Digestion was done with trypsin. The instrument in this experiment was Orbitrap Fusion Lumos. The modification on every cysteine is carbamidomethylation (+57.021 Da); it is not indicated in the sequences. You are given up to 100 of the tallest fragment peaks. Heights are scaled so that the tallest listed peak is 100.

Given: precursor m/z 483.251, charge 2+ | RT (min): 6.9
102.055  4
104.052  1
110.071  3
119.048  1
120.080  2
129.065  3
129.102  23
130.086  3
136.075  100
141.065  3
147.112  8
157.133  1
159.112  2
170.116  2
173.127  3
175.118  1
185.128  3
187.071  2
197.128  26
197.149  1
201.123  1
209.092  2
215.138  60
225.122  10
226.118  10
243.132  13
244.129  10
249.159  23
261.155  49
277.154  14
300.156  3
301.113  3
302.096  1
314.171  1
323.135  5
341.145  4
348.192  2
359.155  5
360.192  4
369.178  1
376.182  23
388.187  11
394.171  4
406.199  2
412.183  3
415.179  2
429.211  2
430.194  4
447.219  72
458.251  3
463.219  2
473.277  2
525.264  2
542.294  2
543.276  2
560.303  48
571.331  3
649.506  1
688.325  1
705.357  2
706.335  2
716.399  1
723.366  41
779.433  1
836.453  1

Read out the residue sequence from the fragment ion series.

The precursor's neutral mass is 964.487 Da, given m/z 483.251 and charge 2+.

In the y series, reading runs from the C-terminus and begins at water plus a proton (19.018):
y1 147.112: +128.094 = K
y2 261.155: +114.043 = N
y3 376.182: +115.027 = D
y4 447.219: +71.037 = A
y5 560.303: +113.084 = L/I
y6 723.366: +163.063 = Y
y7 836.453: +113.087 = L/I
MH+ - last y ion: 129.04 = E

In the b series, reading runs from the N-terminus and begins at a proton (1.007):
b2 243.132: +242.125 = perhaps E + L/I, or K + N (order unknown)
b3 406.199: +163.067 = Y

Sequence matched: ELYLADNK (theoretical mass 964.487 Da). The masses do not tell L from I, so that choice is not read from the ladders.

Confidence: 99%
Interpreted peaks: 147.112 (y1) | 261.155 (y2) | 376.182 (y3) | 447.219 (y4) | 560.303 (y5) | 723.366 (y6) | 836.453 (y7) | 243.132 (b2) | 406.199 (b3) | 129.102 (y1-H2O) | 130.086 (y1-NH3) | 244.129 (y2-NH3) | 359.155 (y3-NH3) | 429.211 (y4-H2O) | 430.194 (y4-NH3) | 542.294 (y5-H2O) | 543.276 (y5-NH3) | 706.335 (y6-NH3) | 225.122 (b2-H2O) | 388.187 (b3-H2O) | 102.055 (a1) | 215.138 (a2) | 157.133 (internal LA-CO) | 185.128 (internal LA) | 187.071 (internal AD) | 249.159 (internal LY-CO) | 277.154 (internal LY) | 300.156 (internal LAD) | 301.113 (internal ADN) | 348.192 (internal YLA) | 463.219 (internal YLAD) | 136.075 (immonium Y)